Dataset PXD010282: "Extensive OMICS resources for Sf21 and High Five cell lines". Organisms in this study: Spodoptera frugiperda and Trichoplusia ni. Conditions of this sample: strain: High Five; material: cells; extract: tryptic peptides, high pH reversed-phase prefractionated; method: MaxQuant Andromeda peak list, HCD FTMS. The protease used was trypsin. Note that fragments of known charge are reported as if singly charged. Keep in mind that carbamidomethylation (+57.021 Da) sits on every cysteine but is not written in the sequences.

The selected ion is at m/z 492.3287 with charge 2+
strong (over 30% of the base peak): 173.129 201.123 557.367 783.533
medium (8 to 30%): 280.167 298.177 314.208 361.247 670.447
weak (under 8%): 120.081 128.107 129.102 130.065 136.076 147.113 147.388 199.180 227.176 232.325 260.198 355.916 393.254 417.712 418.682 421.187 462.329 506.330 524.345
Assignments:
m/z 147.113: y1
m/z 260.198: y2
m/z 361.247: y3
m/z 557.367: y5
m/z 670.447: y6
m/z 783.533: y7
m/z 201.123: b2
m/z 314.208: b3
m/z 524.345: b5
m/z 129.102: y1-H2O
m/z 506.330: b5-H2O
m/z 173.129: a2
m/z 199.180: int IL-CO
m/z 227.176: int IL
m/z 280.167: int PVT-H2O
m/z 298.177: int PVT
Matches:
* SILLPVTIK 0.99
Error: +0.2 ppm
Matched intensity: 90%
Bond coverage: 7 of 8
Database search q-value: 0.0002
Stretches of unproven order: S1-I2